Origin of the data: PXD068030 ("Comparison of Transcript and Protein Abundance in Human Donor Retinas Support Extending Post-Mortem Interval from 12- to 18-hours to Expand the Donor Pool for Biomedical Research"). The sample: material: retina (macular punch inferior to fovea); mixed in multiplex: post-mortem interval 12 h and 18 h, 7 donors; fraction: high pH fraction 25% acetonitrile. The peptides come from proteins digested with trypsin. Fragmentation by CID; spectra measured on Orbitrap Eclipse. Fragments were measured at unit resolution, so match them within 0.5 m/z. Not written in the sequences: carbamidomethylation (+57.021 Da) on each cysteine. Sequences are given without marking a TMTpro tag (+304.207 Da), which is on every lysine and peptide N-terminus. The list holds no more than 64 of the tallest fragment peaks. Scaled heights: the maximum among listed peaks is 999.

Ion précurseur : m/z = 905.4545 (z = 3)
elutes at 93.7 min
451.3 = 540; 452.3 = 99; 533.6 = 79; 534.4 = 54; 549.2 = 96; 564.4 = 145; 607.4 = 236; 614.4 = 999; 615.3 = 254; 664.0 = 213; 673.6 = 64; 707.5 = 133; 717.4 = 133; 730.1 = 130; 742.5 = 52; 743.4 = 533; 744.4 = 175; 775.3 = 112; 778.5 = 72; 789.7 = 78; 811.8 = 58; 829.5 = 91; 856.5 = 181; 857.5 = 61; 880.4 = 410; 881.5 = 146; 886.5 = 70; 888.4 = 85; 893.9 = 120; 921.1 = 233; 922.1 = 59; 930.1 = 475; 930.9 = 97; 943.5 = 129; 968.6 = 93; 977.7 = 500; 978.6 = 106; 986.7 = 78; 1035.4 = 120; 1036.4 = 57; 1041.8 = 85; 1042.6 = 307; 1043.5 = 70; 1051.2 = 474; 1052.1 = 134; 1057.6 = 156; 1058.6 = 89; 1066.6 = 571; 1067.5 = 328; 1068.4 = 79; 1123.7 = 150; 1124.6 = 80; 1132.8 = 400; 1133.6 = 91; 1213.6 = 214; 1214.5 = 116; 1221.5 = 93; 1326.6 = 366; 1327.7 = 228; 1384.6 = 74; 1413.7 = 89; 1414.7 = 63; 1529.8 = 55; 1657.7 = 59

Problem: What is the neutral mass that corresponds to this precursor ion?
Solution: M = (m/z − 1.00728) × 3 = 2713.342 Da.

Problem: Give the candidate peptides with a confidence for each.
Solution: EDPAYWFLSDENSLEYK
Match confidence: 99%

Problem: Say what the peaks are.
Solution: {"y1": 451.3, "y1 isotope": 452.3, "b2": 549.2, "b7(2+)": 607.4, "y2": 614.4, "y2 isotope": 615.3, "b8(2+)": 664.0, "b9(2+)": 707.5, "b4": 717.4, "y10-H2O(2+)": 742.5, "y3": 743.4, "y3 isotope": 744.4, "b11(2+)": 829.5, "y4": 856.5, "y4 isotope": 857.5, "b5": 880.4, "b5 isotope": 881.5, "b12(2+)": 886.5, "b13-H2O(2+)": 921.1, "b13(2+)": 930.1, "y5": 943.5, "b14-H2O(2+)": 977.7, "b14(2+)": 986.7, "y14(2+)": 1035.4, "b15(2+)": 1051.2, "y6": 1057.6, "y6 isotope": 1058.6, "b6": 1066.6, "b6 isotope": 1067.5, "b16-H2O(2+)": 1123.7, "b16(2+)": 1132.8, "b7": 1213.6, "b7 isotope": 1214.5, "b8": 1326.6, "b8 isotope": 1327.7, "b9": 1413.7, "b9 isotope": 1414.7, "b11": 1657.7}

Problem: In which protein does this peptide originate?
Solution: SURP and G-patch domain-containing protein 2 (SUGP2, Q8IX01), residues 612 to 628.

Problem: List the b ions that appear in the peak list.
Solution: b2, b4, b5, b6, b7, b8, b9, b11, b12, b13, b14, b15 and b16.

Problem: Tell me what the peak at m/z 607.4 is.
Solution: m/z 607.4: b7(2+), the first 7 residues (EDPAYWF), charge 2+.

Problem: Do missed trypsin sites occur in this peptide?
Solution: No missed sites.